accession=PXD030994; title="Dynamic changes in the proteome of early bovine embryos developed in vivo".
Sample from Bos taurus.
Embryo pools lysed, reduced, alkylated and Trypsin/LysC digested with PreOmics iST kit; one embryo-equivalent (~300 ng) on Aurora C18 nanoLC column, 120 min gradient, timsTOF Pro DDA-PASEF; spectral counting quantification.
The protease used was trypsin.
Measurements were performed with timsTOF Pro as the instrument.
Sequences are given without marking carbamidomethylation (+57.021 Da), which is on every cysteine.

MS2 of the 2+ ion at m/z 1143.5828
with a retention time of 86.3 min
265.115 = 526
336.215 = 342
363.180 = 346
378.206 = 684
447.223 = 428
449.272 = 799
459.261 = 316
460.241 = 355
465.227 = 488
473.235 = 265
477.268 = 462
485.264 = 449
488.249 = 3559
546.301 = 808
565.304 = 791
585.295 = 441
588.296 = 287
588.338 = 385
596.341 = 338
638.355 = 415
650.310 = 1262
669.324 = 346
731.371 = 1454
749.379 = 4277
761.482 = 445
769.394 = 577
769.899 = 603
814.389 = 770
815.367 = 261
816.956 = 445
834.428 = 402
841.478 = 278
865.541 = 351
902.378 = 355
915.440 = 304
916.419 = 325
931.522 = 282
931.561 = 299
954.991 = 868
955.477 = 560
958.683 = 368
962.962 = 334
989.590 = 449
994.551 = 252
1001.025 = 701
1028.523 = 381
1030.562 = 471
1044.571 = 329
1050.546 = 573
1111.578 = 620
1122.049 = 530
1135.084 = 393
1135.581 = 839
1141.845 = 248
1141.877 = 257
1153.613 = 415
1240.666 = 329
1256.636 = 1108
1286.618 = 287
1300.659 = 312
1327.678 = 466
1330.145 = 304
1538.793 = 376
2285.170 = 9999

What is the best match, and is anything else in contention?
TYLVSGQPLADIITYYPPM(ox)K (0.99)

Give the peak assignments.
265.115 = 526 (b2)
336.215 = 342 (none)
363.180 = 346 (none)
378.206 = 684 (b3)
447.223 = 428 (none)
449.272 = 799 (none)
459.261 = 316 (b4-H2O)
460.241 = 355 (none)
465.227 = 488 (none)
473.235 = 265 (none)
477.268 = 462 (b4)
485.264 = 449 (none)
488.249 = 3559 (y4)
546.301 = 808 (b5-H2O)
565.304 = 791 (none)
585.295 = 441 (none)
588.296 = 287 (none)
588.338 = 385 (none)
596.341 = 338 (none)
638.355 = 415 (none)
650.310 = 1262 (none)
669.324 = 346 (none)
731.371 = 1454 (b7-H2O)
749.379 = 4277 (b7)
761.482 = 445 (none)
769.394 = 577 (y13 2+)
769.899 = 603 (y13 2+ isotope)
814.389 = 770 (y6)
815.367 = 261 (none)
816.956 = 445 (none)
834.428 = 402 (none)
841.478 = 278 (none)
865.541 = 351 (none)
902.378 = 355 (none)
915.440 = 304 (y7)
916.419 = 325 (none)
931.522 = 282 (none)
931.561 = 299 (none)
954.991 = 868 (y17 2+)
955.477 = 560 (none)
958.683 = 368 (none)
962.962 = 334 (none)
989.590 = 449 (none)
994.551 = 252 (none)
1001.025 = 701 (none)
1028.523 = 381 (y8)
1030.562 = 471 (b10)
1044.571 = 329 (none)
1050.546 = 573 (none)
1111.578 = 620 (none)
1122.049 = 530 (none)
1135.084 = 393 (p-NH3 2+)
1135.581 = 839 (p-NH3 2+ isotope)
1141.845 = 248 (none)
1141.877 = 257 (none)
1153.613 = 415 (none)
1240.666 = 329 (b12-H2O)
1256.636 = 1108 (y10)
1286.618 = 287 (none)
1300.659 = 312 (none)
1327.678 = 466 (y11)
1330.145 = 304 (none)
1538.793 = 376 (none)
2285.170 = 9999 (none)

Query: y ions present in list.
y4, y6, y7, y8, y10, y11, y13 and y17.

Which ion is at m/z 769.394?
Identity of m/z 769.394: y13 2+ - the last 13 residues (PLADIITYYPPMK), charge 2+.

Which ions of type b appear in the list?
b2, b3, b4, b7 and b10.

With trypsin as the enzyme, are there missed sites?
Missed cleavages: none.